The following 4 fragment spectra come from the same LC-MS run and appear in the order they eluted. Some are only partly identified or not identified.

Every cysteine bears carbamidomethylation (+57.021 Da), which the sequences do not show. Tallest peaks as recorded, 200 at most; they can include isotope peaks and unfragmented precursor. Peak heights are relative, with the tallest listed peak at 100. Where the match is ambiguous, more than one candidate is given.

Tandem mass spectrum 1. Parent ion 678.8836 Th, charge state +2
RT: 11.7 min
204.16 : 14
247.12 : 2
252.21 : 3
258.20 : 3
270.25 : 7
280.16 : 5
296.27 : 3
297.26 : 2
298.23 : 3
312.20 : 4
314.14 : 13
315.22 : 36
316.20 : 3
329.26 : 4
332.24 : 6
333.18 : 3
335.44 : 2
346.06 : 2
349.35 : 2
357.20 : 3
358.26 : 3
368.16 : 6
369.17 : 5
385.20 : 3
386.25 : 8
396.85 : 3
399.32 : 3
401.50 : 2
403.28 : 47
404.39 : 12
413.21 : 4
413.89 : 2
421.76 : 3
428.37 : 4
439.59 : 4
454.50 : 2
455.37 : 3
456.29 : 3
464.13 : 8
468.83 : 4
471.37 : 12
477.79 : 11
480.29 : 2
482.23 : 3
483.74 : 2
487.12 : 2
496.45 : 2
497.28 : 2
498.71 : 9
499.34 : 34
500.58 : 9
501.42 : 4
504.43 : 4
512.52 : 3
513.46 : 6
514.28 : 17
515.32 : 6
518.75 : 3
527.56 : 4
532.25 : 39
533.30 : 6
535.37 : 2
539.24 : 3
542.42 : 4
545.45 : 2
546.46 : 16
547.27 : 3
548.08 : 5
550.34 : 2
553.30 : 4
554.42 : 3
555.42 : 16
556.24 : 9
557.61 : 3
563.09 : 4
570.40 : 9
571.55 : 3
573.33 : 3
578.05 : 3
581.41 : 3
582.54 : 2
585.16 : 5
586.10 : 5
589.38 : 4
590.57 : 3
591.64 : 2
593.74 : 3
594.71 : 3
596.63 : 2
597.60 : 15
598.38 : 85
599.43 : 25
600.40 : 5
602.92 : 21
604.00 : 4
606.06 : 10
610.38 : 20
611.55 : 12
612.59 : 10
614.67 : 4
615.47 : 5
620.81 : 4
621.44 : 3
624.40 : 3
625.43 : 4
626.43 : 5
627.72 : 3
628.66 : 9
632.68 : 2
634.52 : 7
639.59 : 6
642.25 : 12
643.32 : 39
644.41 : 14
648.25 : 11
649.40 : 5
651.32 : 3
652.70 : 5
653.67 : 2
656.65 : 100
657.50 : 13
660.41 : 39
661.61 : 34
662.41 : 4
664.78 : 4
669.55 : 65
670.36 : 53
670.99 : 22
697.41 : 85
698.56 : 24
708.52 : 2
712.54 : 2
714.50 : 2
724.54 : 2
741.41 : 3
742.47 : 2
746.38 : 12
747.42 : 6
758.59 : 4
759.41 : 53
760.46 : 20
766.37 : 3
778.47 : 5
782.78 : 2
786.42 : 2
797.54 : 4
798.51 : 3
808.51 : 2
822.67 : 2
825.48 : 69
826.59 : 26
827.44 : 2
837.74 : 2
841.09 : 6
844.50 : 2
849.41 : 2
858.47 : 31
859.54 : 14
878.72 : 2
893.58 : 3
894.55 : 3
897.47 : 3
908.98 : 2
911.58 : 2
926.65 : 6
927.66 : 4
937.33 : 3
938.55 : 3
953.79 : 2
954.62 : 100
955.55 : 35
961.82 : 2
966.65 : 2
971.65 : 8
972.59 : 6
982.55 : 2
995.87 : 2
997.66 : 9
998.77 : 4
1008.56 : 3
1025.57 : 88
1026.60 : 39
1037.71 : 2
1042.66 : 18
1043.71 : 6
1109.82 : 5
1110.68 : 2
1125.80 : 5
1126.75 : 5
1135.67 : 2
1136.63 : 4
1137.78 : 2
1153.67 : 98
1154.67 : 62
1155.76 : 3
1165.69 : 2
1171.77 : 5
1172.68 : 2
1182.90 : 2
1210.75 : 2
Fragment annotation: none
Ranking: unknown

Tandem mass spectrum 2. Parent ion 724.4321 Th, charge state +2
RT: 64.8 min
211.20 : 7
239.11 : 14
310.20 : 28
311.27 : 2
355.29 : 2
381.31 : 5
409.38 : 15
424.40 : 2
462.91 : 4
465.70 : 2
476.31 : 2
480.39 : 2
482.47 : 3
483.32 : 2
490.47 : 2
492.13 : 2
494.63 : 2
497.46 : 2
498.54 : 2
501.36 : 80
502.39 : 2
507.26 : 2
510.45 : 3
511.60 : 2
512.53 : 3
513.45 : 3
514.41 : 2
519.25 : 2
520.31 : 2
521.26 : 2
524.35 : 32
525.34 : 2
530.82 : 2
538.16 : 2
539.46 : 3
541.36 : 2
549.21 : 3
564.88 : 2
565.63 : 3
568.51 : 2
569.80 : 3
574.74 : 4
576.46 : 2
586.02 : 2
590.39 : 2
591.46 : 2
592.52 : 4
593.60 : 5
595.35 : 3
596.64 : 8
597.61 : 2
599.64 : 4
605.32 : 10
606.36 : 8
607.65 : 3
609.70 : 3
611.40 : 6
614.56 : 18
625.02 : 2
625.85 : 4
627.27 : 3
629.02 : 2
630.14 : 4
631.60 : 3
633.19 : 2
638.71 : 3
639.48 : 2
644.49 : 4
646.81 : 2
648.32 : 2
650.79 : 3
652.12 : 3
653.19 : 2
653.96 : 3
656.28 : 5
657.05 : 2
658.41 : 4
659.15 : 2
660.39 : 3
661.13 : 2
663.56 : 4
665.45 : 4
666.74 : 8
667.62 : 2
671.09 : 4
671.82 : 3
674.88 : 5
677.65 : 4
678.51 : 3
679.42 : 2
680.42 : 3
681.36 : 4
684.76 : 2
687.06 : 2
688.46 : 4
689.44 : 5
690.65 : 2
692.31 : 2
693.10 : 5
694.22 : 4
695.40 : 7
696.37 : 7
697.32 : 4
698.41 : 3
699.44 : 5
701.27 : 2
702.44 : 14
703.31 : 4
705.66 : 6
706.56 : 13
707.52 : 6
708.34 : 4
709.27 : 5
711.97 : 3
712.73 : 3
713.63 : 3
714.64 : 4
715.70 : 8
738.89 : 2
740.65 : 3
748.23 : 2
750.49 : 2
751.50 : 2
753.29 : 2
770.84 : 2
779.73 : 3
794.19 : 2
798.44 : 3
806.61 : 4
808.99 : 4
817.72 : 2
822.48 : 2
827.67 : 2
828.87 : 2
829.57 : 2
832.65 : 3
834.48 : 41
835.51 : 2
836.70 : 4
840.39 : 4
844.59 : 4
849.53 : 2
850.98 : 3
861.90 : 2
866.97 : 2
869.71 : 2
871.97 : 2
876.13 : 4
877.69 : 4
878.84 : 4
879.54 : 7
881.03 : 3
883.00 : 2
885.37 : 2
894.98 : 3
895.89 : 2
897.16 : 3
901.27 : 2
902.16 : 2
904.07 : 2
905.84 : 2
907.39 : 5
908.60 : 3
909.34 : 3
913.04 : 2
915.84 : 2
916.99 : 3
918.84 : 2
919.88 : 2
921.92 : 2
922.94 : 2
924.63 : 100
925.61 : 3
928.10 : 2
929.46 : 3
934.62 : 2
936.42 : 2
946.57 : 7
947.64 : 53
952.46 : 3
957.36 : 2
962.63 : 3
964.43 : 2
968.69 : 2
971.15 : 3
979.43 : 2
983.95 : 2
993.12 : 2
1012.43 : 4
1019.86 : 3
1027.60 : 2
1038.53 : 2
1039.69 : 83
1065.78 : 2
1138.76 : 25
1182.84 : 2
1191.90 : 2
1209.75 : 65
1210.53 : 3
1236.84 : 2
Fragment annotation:
211.20 → a2
239.11 → b2
310.20 → b3
381.31 → a4
409.38 → b4
501.36 → y5
502.39 → y5 isotope
524.35 → b5
525.34 → b5 isotope
596.64 → y12-H2O^2+
605.32 → y12^2+
614.56 → y6
715.70 → p-H2O^2+
834.48 → b8
835.51 → b8 isotope
924.63 → y9
925.61 → y9 isotope
947.64 → b9
1039.69 → y10
1138.76 → y11
1209.75 → y12
Ranking: {"[+26.0157]-VIAVDPNVIPLGSK": "85%", "something unlisted": "15%"}
Modifications: an acetaldehyde adduct on the N-terminus
Calculated monoisotopic mass: 1446.8446 Da
Bonds covered: 6 of 13
Order not fixed by the main ion series: V1-I2, P6-V8, P10-K14

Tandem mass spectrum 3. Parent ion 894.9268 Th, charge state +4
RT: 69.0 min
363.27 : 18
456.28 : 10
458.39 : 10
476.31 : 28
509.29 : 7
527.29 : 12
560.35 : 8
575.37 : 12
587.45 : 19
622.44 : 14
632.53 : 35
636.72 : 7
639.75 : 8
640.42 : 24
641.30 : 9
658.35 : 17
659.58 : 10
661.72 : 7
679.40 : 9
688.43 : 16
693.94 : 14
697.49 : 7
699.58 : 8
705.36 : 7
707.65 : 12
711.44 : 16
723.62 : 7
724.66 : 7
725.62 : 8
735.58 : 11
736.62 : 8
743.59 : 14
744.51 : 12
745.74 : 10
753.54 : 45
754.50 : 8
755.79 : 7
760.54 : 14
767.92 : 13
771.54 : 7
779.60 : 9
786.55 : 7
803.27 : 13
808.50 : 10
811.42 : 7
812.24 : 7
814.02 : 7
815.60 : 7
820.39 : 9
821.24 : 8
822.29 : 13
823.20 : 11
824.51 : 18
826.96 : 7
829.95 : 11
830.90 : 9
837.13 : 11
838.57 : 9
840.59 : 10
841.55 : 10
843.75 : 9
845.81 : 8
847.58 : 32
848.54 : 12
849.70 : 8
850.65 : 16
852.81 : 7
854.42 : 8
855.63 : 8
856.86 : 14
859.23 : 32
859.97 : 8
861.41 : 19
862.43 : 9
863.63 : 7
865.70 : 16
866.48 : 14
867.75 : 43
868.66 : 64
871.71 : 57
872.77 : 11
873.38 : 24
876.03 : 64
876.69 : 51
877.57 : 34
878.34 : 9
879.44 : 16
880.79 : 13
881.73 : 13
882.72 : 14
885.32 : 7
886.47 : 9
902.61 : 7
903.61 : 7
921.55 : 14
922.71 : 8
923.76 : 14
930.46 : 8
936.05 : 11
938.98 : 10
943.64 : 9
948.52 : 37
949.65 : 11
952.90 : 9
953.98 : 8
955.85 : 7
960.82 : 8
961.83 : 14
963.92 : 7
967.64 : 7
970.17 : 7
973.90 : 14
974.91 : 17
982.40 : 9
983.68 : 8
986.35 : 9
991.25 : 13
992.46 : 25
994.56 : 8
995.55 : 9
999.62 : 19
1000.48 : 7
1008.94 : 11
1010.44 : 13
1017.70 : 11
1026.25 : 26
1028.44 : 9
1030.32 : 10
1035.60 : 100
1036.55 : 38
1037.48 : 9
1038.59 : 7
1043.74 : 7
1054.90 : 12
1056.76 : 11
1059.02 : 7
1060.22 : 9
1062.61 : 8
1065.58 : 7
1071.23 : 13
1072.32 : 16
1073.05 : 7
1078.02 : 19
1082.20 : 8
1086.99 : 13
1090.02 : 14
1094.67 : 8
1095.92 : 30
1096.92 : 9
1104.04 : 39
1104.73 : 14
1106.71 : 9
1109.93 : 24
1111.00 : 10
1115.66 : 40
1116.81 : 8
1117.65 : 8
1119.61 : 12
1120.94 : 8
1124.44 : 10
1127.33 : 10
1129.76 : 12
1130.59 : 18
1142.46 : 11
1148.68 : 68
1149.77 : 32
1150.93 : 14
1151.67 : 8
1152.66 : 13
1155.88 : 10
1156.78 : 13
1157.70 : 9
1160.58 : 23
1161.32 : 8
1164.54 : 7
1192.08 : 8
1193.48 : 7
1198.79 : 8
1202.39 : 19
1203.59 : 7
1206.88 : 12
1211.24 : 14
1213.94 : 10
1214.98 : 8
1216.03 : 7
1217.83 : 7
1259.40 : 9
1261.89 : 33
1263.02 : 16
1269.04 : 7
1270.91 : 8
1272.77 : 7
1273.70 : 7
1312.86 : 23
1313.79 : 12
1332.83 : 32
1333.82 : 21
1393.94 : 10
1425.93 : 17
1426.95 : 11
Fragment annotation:
560.35 → b5
587.45 → y5
658.35 → y6
688.43 → b6
753.54 → y7-H2O
771.54 → y7
803.27 → b7
886.47 → y8
902.61 → b8
1008.94 → b18^2+
1065.58 → b19^2+
1273.70 → b11
Ranking: {"MSDLLQDVN[+0.9840]QQLDQTANTLESTDQDIANQIRG with an M+1 precursor": "40%", "MSDLLQDVNQQLDQTAN[+0.9840]TLESTDQDIANQIRG with an M+1 precursor": "10%", "MSDLLQDVN[+0.9840]QQLDQTANTLESTDQ[+0.9840]DIANQIRG": "10%", "something unlisted": "40%"}

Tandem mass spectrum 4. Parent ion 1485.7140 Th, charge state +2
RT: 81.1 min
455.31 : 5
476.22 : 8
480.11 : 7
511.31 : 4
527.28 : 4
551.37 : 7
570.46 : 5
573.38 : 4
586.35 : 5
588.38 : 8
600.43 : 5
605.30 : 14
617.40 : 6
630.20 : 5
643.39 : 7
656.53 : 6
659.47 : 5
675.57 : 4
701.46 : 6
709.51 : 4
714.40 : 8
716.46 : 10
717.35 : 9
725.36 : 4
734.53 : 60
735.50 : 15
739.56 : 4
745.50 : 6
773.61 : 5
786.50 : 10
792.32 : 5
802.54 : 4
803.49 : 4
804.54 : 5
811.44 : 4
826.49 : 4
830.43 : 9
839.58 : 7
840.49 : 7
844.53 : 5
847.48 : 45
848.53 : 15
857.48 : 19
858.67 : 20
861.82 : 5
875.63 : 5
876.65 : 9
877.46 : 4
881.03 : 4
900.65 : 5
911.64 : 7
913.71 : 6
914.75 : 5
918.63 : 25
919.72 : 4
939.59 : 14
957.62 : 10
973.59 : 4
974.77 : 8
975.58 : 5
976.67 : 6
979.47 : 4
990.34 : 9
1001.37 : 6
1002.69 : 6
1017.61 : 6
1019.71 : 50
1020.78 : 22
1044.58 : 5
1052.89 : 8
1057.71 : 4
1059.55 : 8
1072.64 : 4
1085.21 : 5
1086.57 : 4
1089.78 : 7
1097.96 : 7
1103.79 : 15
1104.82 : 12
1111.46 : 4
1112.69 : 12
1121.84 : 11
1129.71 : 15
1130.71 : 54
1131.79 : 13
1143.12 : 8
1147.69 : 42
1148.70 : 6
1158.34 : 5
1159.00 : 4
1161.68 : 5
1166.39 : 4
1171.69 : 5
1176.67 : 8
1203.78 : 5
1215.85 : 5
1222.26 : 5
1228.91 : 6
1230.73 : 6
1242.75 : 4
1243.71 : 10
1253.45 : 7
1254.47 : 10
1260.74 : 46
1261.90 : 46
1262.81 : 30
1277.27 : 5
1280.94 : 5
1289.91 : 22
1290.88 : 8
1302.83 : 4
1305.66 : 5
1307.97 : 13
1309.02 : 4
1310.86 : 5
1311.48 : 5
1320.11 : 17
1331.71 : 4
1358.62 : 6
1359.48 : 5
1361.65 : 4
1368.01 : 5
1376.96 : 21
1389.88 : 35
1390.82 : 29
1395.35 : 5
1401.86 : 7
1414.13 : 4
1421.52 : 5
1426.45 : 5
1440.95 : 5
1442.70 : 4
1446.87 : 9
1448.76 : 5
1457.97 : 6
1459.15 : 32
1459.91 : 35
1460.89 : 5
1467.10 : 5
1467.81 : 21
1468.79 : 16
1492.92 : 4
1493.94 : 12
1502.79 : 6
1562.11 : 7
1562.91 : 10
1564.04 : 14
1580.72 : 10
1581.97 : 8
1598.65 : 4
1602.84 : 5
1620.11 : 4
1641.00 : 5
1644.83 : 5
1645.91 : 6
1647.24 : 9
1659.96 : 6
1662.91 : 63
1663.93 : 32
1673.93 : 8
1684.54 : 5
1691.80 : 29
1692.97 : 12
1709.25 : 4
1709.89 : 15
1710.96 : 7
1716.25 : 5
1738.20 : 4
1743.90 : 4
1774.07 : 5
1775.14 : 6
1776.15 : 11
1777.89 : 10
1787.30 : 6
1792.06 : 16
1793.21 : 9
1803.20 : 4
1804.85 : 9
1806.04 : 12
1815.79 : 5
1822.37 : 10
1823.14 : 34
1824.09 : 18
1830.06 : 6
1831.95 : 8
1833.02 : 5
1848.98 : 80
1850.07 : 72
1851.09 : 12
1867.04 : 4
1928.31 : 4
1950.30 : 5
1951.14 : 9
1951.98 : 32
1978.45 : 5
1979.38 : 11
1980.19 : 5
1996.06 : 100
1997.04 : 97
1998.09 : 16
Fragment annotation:
476.22 → y4
588.38 → y5-NH3
600.43 → b6-H2O
605.30 → y5
701.46 → b7-H2O
716.46 → y6-H2O
734.53 → y6
735.50 → y6 isotope
830.43 → y7-NH3
847.48 → y7
848.53 → y7 isotope
857.48 → b9-H2O
858.67 → b9-NH3
875.63 → b9
918.63 → y8
919.72 → y8 isotope
957.62 → b10-NH3
974.77 → b10
975.58 → b10 isotope
1019.71 → y9
1020.78 → y9 isotope
1103.79 → b11-H2O
1104.82 → b11-H2O isotope
1121.84 → b11
1129.71 → y10-H2O
1130.71 → y10-NH3
1131.79 → y10-NH3 isotope
1147.69 → y10
1148.70 → y10 isotope
1161.68 → b12-NH3
1176.67 → y21^2+
1242.75 → y11-H2O
1243.71 → y11-NH3
1260.74 → y11
1389.88 → y12
1390.82 → y12 isotope
1493.94 → b14
1562.91 → b15-H2O
1580.72 → b15
1645.91 → y14-NH3
1662.91 → y14
1663.93 → y14 isotope
1691.80 → b16-H2O
1692.97 → b16-H2O isotope
1709.89 → b16
1710.96 → b16 isotope
1792.06 → y15
1793.21 → y15 isotope
1804.85 → b17-H2O
1806.04 → b17-NH3
1823.14 → b17
1824.09 → b17 isotope
1831.95 → y16-NH3
1833.02 → y16-NH3 isotope
1848.98 → y16
1850.07 → y16 isotope
1951.14 → b18
1996.06 → y17
1997.04 → y17 isotope
Ranking: {"AFINGN[+0.9840]TGVVFGEWSEIQTAIEENQSK with an M+1 precursor": "90%"}
Modifications: deamidation on N6
Chemical formula: C131H197N33O46
Calculated monoisotopic mass: 2968.4090 Da
Bonds covered: 16 of 26
Order not fixed by the main ion series: A1-N6, T7-V9, N24-K27

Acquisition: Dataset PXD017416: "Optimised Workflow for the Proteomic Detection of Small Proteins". Species of origin: Bacillus subtilis subsp. subtilis str. 168. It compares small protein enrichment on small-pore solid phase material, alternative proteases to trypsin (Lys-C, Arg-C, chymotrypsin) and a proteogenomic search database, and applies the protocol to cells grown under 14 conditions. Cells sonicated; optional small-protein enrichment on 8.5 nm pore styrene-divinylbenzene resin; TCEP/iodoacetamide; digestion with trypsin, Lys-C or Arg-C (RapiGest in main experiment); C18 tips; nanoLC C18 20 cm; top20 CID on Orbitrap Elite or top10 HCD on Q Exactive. Digestion enzyme: trypsin. Precursors were fragmented using CID. MS2 resolution: low (0.5 m/z tolerance).